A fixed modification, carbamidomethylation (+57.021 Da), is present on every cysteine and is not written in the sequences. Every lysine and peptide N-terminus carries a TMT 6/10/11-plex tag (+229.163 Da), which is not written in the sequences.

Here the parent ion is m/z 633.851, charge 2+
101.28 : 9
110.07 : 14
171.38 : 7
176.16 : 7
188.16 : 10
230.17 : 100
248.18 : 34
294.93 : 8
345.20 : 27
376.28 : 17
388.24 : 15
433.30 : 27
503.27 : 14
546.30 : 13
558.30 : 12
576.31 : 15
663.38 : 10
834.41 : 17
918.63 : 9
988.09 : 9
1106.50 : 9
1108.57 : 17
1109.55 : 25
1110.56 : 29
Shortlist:
1. DASTTEGK (prob. 99%)
Monoisotopic mass: 1265.6869 Da
Share of listed intensity explained: 50%
Backbone bonds with an ion: 5 of 7
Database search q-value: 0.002
Protein: Glycosylation-dependent cell adhesion molecule 1 (GLYCAM1, P80195)
Organism: Bos taurus
Peptide ends: one end was not made by the enzyme
Stretches of unproven order: A2-S3, T5-E6
Ions assigned:
ion	m/z
cleaved tag	230.17
b1	345.20
y1	376.28
a2	388.24
y2	433.30
b3	503.27
y4	663.38
b6	834.41

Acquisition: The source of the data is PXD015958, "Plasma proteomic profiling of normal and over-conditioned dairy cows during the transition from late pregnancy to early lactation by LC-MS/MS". Origin (species): Bos taurus. Conditions of this sample: strain: Holstein; material: blood plasma. The digest was prepared with trypsin. Run on Q Exactive Plus.